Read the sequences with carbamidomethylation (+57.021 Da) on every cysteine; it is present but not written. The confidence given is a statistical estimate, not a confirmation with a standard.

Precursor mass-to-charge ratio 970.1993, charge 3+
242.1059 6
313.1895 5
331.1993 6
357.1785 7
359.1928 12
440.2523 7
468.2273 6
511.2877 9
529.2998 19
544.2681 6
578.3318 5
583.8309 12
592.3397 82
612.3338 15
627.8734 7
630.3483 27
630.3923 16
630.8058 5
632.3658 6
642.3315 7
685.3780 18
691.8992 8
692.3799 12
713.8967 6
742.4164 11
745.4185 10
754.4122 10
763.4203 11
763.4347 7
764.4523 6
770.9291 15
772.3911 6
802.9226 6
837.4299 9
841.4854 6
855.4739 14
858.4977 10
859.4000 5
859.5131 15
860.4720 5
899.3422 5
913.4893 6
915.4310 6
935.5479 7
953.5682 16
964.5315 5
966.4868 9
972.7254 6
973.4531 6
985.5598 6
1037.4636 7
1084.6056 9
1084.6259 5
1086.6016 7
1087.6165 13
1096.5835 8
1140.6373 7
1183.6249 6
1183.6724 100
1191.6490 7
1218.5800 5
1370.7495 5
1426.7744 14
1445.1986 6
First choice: no peptide assigned
Neutral mass: 2907.576 Da

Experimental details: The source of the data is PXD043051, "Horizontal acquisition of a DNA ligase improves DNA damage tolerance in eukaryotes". Sample organism: Adineta vaga. Sample conditions: material: whole animal soluble protein extract. The digesting enzyme was trypsin. The experiment used timsTOF Pro as its mass spectrometer.